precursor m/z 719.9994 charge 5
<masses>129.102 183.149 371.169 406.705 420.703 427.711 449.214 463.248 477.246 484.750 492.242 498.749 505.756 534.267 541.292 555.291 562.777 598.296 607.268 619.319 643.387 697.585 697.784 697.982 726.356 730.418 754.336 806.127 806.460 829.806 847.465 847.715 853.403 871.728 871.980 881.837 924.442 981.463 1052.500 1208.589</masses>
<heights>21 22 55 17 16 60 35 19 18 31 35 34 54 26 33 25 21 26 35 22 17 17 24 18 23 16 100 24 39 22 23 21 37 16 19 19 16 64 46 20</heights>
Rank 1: LPGYASHQVGVAGAVFDESTRKILVVQDRNKLK
Probability: 0.90
PTMs: none | Chemical formula: C160H263N47O47 | Calculated monoisotopic mass: 3594.9634 Da | Measured neutral mass: 3594.961 Da | Order taken from the database: L1-H7, A14-V15, F16-K33
Ions assigned: 730.42 = y18 3+ | 806.13 = y21 3+ | 829.81 = y22 3+ | 881.84 = y24 3+ | 726.36 = b7 | 427.71 = b8 2+ | 477.25 = b9 2+ | 505.76 = b10 2+ | 555.29 = b11 2+ | 619.32 = b13 2+ | 129.10 = y1-H2O | 183.15 = a2 | 806.46 = y21 3+ 13C

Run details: Material from Homo sapiens was analysed. Proteolysis was carried out with trypsin. For these spectra the fragmentation method was HCD.